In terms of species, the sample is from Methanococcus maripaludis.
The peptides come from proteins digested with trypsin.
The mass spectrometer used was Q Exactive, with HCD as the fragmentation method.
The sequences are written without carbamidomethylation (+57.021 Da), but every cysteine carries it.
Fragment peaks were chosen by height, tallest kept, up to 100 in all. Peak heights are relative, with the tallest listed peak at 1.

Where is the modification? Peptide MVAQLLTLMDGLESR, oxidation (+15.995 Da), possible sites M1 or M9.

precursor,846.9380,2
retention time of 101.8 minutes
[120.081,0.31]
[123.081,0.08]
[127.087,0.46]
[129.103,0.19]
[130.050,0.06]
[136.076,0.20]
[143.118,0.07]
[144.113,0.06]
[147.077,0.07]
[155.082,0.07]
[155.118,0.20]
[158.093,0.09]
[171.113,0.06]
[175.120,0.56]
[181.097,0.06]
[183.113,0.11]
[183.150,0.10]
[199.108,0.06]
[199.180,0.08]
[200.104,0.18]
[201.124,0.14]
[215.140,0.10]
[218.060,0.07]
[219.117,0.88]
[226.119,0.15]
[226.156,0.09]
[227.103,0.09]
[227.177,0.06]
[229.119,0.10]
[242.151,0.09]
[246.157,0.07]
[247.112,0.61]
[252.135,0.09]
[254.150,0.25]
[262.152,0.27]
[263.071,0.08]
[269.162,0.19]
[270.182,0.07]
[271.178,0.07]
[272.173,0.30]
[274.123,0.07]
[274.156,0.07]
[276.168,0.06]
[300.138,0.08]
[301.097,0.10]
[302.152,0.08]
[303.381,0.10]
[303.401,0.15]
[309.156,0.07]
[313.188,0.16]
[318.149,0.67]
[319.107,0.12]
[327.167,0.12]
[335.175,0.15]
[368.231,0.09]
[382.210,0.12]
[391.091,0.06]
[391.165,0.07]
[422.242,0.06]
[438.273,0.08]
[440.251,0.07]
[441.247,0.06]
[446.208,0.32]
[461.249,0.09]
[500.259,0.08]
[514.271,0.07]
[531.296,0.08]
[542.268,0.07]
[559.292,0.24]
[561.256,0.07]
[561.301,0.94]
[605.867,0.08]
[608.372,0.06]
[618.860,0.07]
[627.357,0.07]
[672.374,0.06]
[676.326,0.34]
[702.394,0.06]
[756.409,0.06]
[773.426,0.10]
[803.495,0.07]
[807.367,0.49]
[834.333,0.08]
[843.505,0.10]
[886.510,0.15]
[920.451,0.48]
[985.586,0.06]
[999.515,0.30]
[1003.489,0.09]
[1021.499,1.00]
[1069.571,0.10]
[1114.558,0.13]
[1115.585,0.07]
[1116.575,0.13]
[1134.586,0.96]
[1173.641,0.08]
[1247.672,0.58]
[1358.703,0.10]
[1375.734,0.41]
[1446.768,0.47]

A fit to b3+ at 318.149, y9+ at 1021.499 and y10+ at 1134.586 is obtained with M1 and not with M9. M1 carries the modification: M[+15.9949]VAQLLTLMDGLESR.

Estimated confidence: 99%
Peak identities:
143.118,internal VA-CO
158.093,y1-NH3+
171.113,internal VA
175.120,y1+
183.113,b2-CH4SO+
199.180,internal LL-CO
200.104,internal AQ
215.140,internal LT
219.117,a2+
227.177,internal LL
242.151,internal QL
247.112,b2+
254.150,b3-CH4SO+
262.152,y2+
300.138,b3-H2O+
313.188,internal AQL
318.149,b3+
382.210,b4-CH4SO+
446.208,b4+
531.296,a5+
542.268,b5-NH3+
559.292,b5+
561.301,y5+
672.374,b6+
676.326,y6+
773.426,b7+
807.367,y7+
886.510,b8+
920.451,y8+
1003.489,y9-H2O+
1021.499,y9+
1114.558,b10-H2O+
1116.575,y10-H2O+
1134.586,y10+
1247.672,y11+
1358.703,y12-NH3+
1375.734,y12+
1446.768,y13+